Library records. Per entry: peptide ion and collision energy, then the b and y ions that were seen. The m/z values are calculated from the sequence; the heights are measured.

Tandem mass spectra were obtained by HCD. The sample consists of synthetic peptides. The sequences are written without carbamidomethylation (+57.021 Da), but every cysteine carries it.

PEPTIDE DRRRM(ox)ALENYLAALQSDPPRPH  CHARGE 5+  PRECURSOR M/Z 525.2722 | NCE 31
137.082,3 (y3(3+))
156.077,17 (y1)
253.130,8 (y2)
253.645,1 (y4(2+))
302.172,41 (y5(2+))
348.850,2 (b8(3+))
349.517,2 (y9(3+))
359.685,1 (y6(2+))
386.865,15 (b9(3+))
403.201,2 (y7(2+))
409.231,3 (y3)
441.219,15 (b10(3+))
467.230,5 (y8(2+))
478.914,6 (b11(3+))
502.593,12 (b12(3+))
506.283,18 (y4)
522.772,3 (b8(2+))
523.773,5 (y9(2+))
526.272,9 (b13(3+))
526.939,1 (y14(3+))
559.291,4 (y10(2+))
579.793,43 (b9(2+))
594.810,8 (y11(2+))
603.336,100 (y5)
606.653,1 (b15(3+))
631.327,3 (y17(3+))
651.352,1 (y12(2+))
661.325,47 (b10(2+))
674.006,1 (b17(3+))
717.867,8 (b11(2+))
718.363,13 (y6)
731.373,1 (b5)
732.372,1 (y19(3+))
753.386,8 (b12(2+))
788.904,9 (b13(2+))
789.905,4 (y14(2+))
805.395,14 (y7)
836.440,1 (y21(3+))
845.446,2 (b14(2+))
933.454,5 (y8)
1046.538,1 (y9)

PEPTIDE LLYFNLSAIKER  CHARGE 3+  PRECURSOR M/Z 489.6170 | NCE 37
175.119,20 (y1)
216.632,1 (y3(2+))
227.175,19 (b2)
273.174,1 (y4(2+))
304.162,7 (y2)
308.692,2 (y5(2+))
352.208,6 (y6(2+))
390.239,1 (b3)
408.751,6 (y7(2+))
432.257,17 (y3)
465.772,10 (y8(2+))
539.306,11 (y9(2+))
545.341,19 (y4)
616.378,35 (y5)
620.838,4 (y10(2+))
651.350,1 (b5)
677.380,1 (y11(2+))
703.410,100 (y6)
816.494,39 (y7)
930.537,60 (y8)
1077.605,17 (y9)
1240.668,1 (y10)

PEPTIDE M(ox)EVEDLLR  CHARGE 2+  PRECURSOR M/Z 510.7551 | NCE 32
175.119,23 (y1)
277.085,30 (b2)
288.203,11 (y2)
323.182,1 (y5(2+))
372.716,2 (y6(2+))
376.154,25 (b3)
401.287,40 (y3)
505.196,1 (b4)
516.314,38 (y4)
620.223,1 (b5)
645.357,100 (y5)
733.307,1 (b6)
744.425,83 (y6)
873.468,20 (y7)

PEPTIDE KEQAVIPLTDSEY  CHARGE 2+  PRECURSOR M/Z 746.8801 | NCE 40
182.081,38 (y1)
258.145,17 (b2)
383.727,5 (b7(2+))
386.203,16 (b3)
398.156,3 (y3)
457.241,13 (b4)
556.309,61 (b5)
669.393,100 (b6)
766.446,7 (b7)
824.367,10 (y7)
879.530,12 (b8)

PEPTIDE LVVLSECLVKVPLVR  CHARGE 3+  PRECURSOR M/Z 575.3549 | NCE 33
175.119,22 (y1)
213.160,59 (b2)
312.228,8 (b3)
484.324,27 (y4)
542.339,17 (y9(2+))
583.393,15 (y5)
606.860,8 (y10(2+))
650.376,65 (y11(2+))
706.918,48 (y12(2+))
711.488,27 (y6)
756.453,100 (y13(2+))
805.987,14 (y14(2+))
810.556,20 (y7)
923.640,9 (y8)
1083.671,6 (y9)
1299.745,5 (y11)

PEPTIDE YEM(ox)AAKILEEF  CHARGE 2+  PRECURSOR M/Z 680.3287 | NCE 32
166.086,100 (y1)
293.113,49 (b2)
295.129,11 (y2)
424.171,4 (y3)
440.149,37 (b3)
511.186,18 (b4)
533.268,2 (b9(2+))
534.276,2 (y9(2+))
582.223,31 (b5)
597.789,2 (b10(2+))
650.340,3 (y5)
710.318,8 (b6)
778.435,14 (y6)
823.402,26 (b7)
849.472,15 (y7)
920.509,17 (y8)
936.486,10 (b8)
1065.529,13 (b9)
1067.544,16 (y9)
1194.571,4 (b10)
1196.587,2 (y10)

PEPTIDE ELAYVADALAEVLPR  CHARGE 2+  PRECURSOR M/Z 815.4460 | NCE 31
175.119,4 (y1)
243.134,35 (b2)
272.172,34 (y2)
314.171,57 (b3)
385.256,21 (y3)
477.234,19 (b4)
484.324,13 (y4)
576.303,7 (b5)
613.367,16 (y5)
647.340,2 (b6)
684.404,36 (y6)
694.383,1 (y13(2+))
762.367,2 (b7)
797.488,24 (y7)
833.404,4 (b8)
868.525,26 (y8)
946.488,2 (b9)
983.552,40 (y9)
1017.525,1 (b10)
1054.589,100 (y10)
1146.568,1 (b11)
1153.658,47 (y11)
1316.721,17 (y12)
1387.758,9 (y13)

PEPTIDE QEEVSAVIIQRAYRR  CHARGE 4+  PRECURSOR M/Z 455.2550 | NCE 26
175.119,9 (y1)
258.108,3 (b2)
359.221,7 (y8(3+))
392.244,20 (y9(3+))
415.923,25 (y10(3+))
425.244,3 (y6(2+))
444.933,100 (y11(3+))
477.956,26 (y12(3+))
481.786,31 (y7(2+))
520.970,18 (y13(3+))
538.328,54 (y8(2+))
587.862,28 (y9(2+))
623.381,18 (y10(2+))
666.897,38 (y11(2+))
716.431,4 (y12(2+))

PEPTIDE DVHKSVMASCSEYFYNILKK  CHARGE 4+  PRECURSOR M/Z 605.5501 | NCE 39
147.113,100 (y1)
215.103,11 (b2)
275.208,39 (y2)
352.162,26 (b3)
388.292,31 (y3)
399.202,15 (b7(2+))
434.721,7 (b8(2+))
478.237,11 (b9(2+))
480.257,15 (b4)
501.376,13 (y4)
558.252,6 (b10(2+))
567.289,16 (b5)
615.419,28 (y5)
666.357,8 (b6)
778.482,36 (y6)
797.397,7 (b7)
868.435,9 (b8)
925.551,24 (y7)
1088.614,13 (y8)
1304.688,5 (y10)